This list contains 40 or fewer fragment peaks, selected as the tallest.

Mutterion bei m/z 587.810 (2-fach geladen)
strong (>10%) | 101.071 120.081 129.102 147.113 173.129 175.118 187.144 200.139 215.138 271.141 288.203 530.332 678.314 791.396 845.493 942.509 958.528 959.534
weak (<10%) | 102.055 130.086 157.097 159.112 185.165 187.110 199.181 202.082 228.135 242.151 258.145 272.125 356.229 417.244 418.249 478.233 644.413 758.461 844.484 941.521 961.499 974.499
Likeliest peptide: VGNIIAEAMEK (confidence 0.99)
Chemical formula: C50H87N13O17S
Calculated mass: 1173.6064 Da
Matched intensity: 20%
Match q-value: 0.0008
Measured neutral mass: 1173.605 Da
Specificity: one end was not made by the enzyme
Order taken from the database: V1-G2, A6-E7, A8-E10
Fragment assignments:
147.113,y1
478.233,y4
678.314,y6
791.396,y7
157.097,b2
271.141,b3
130.086,y1-17
258.145,y2-18
129.102,a2
102.055,imm. E

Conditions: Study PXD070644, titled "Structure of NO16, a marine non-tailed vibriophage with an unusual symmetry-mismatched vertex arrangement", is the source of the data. Species listed for the study: Vibrio anguillarum and Elsinorevirus NO16. Experimental condition: material: SDS-PAGE gel band (60 kDa) of purified phage preparation; extract: in-gel trypsin digestion. Digestion enzyme: trypsin. These are HCD spectra acquired on Orbitrap Exploris 240.